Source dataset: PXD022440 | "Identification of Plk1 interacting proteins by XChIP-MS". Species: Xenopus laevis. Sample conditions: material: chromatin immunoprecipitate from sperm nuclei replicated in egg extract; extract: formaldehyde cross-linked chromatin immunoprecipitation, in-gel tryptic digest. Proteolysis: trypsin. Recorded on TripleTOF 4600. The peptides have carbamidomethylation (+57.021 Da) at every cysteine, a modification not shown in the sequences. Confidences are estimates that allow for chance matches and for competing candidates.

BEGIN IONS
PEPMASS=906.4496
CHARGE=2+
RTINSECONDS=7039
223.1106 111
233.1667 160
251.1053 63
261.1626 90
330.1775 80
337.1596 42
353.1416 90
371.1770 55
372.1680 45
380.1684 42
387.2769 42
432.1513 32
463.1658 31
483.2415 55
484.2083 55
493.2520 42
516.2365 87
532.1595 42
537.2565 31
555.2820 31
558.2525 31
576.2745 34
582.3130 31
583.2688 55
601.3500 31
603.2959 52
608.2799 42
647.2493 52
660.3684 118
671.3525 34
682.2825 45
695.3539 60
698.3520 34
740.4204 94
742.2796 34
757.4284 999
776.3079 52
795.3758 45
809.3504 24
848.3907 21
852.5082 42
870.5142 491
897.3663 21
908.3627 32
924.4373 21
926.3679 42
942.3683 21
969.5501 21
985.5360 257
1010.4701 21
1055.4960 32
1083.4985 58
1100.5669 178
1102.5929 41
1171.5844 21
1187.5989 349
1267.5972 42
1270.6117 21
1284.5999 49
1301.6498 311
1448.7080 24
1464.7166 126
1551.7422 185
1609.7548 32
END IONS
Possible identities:
* LFSYNSDDLPGSEVIR	99%
Modified residues: none
Theoretical neutral mass: 1810.8737 Da
Error: +6.0 ppm
Residues the ladder does not order: L1-F2, G11-E13, V14-R16
Fragment assignments: internal SY-CO at 223.1106, a2+ at 233.1667, internal SY at 251.1053, b2+ at 261.1626, y3+ at 387.2769, b4-H2O+ at 493.2520, b5-NH3+ at 608.2799, y6+ at 660.3684, y7+ at 757.4284, b7-H2O+ at 809.3504, y8-H2O+ at 852.5082, y8+ at 870.5142, y9+ at 985.5360, b9+ at 1055.4960, y10+ at 1100.5669, y11+ at 1187.5989, y12-NH3+ at 1284.5999, y12+ at 1301.6498, y13+ at 1464.7166, y14+ at 1551.7422